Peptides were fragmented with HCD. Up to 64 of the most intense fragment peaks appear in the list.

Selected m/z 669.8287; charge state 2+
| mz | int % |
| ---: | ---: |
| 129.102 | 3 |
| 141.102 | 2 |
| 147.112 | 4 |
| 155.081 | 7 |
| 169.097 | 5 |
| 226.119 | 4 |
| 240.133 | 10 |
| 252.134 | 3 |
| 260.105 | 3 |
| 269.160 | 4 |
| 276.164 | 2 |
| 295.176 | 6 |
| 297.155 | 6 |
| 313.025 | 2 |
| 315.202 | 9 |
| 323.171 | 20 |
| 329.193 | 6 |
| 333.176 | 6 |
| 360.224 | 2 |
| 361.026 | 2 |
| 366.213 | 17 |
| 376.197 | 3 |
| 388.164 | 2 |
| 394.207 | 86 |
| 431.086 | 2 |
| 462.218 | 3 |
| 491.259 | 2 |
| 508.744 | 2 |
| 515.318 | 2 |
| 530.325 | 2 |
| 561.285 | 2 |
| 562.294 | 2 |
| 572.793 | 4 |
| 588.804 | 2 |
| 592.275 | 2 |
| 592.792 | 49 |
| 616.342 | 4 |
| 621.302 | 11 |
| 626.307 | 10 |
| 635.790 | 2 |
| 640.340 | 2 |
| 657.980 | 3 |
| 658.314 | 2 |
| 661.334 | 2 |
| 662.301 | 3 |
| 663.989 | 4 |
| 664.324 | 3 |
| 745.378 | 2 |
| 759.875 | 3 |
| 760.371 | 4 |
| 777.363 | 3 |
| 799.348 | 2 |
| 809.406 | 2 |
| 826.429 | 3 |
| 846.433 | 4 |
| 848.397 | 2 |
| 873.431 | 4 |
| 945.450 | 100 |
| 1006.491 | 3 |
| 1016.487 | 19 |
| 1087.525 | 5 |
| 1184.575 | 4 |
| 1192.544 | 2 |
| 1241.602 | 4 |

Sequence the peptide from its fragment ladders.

In neutral form, the 2+ precursor at m/z 669.8287 has a mass of 1337.643 Da.

y series, C-terminal end first, starting from the mass of water plus a proton (19.018):
y1 147.112: +128.094 = K
y? 333.176: +186.064 = possibly W, or A + D, or E + G
y? 462.218: +129.042 = E
y? 561.285: +99.067 = V
y? 777.363: +216.078 = possibly D + T, or E + S
y? 848.397: +71.034 = A
y? 945.450: +97.053 = P
y? 1016.487: +71.037 = A
y? 1087.525: +71.038 = A
y? 1184.575: +97.050 = P
y? 1241.602: +57.027 = G
How far from the last y ion to MH+? 97.05 = P

Series: b; read from: N-terminus; start: a proton (1.007):
b2 155.081: +154.074 = possibly G + P
b3 252.134: +97.053 = P
b4 323.171: +71.037 = A
b5 394.207: +71.036 = A
b6 491.259: +97.052 = P
b7 562.294: +71.035 = A
b? 1006.491: +444.197 = an unread stretch
b? 1192.544: +186.053 = possibly A + D, or E + G
Last b ion to MH+ minus water: 128.10 = K

Result: PGPAAPA{216.078}VE{186.053}K, incomplete where a mass is shown.

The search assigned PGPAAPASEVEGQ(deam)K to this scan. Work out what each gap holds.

The gap of 216.078 is SE, calculated 216.075.
The gap of 186.053 is GQ(deam), calculated 186.064.
Calculated mass 1337.646 Da; observed 1337.643 Da.

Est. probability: 0.99
What each peak is: 129.10 -> y(1)-H2O, 141.10 -> internal PA-CO, 147.11 -> y(1), 155.08 -> b(2), 169.10 -> internal PA, 226.12 -> internal GPA, 240.13 -> internal PAA, 252.13 -> b(3), 295.18 -> a(4), 297.16 -> internal GPAA, 323.17 -> b(4), 333.18 -> y(3), 366.21 -> a(5), 376.20 -> b(5)-H2O, 394.21 -> b(5), 462.22 -> y(4), 491.26 -> b(6), 508.74 -> y(10)^2+, 561.29 -> y(5), 562.29 -> b(7), 592.79 -> y(12)^2+, 621.30 -> y(13)^2+, 777.36 -> y(7), 848.40 -> y(8), 945.45 -> y(9), 1006.49 -> b(11), 1016.49 -> y(10), 1087.53 -> y(11), 1184.58 -> y(12), 1192.54 -> b(13), 1241.60 -> y(13)
Probably mixed in: SKM(ox)QQVGGNSQTESSLPGR [z=3] - 329.19 -> y(3), 616.34 -> y(6), 745.38 -> y(7), 846.43 -> y(8)